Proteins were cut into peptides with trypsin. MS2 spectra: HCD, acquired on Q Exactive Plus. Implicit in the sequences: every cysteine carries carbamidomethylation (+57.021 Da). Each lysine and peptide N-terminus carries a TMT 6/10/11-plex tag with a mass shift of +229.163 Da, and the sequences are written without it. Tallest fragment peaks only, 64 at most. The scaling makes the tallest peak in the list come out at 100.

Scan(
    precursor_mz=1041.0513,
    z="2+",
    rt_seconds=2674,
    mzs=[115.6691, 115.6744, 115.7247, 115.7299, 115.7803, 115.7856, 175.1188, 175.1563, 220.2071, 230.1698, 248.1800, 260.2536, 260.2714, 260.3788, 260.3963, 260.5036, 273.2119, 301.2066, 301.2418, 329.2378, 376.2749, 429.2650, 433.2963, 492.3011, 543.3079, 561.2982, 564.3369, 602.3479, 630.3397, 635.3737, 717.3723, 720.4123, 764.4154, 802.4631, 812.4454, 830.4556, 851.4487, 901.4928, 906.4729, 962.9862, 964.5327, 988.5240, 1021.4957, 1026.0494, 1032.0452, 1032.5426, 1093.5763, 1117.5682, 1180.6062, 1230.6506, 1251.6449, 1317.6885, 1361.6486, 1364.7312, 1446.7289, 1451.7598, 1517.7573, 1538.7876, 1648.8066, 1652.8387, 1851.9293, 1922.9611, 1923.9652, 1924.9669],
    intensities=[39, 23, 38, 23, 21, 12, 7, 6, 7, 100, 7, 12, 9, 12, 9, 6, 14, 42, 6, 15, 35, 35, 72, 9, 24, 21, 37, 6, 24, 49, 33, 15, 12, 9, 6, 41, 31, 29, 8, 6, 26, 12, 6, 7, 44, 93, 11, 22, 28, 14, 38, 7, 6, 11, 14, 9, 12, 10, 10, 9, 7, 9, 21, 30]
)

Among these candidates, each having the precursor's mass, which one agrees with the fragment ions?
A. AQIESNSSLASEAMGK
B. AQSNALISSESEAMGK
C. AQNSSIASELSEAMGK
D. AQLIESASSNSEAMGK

Answer: C

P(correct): 0.99
Peak assignments: 230.1698 cleaved tag; 273.2119 a1; 301.2066 b1; 376.2749 y1; 429.2650 b2; 433.2963 y2; 543.3079 b3; 564.3369 y3; 602.3479 a4; 630.3397 b4; 635.3737 y4; 717.3723 b5; 764.4154 y5; 802.4631 a6; 812.4454 b6-H2O; 830.4556 b6; 851.4487 y6; 901.4928 b7; 964.5327 y7; 988.5240 b8; 1032.0452 prec-H2O^2+; 1032.5426 prec-NH3^2+; 1093.5763 y8; 1117.5682 b9; 1180.6062 y9; 1230.6506 b10; 1251.6449 y10; 1317.6885 b11; 1364.7312 y11; 1446.7289 b12; 1451.7598 y12; 1517.7573 b13; 1538.7876 y13; 1648.8066 b14; 1652.8387 y14
Looks chimeric with: VYIDGEDVTALDGESLR [z=2] - 175.1188 y1; 492.3011 b2; 561.2982 y5; 720.4123 b4; 906.4729 b6; 1021.4957 b7; 1361.6486 y13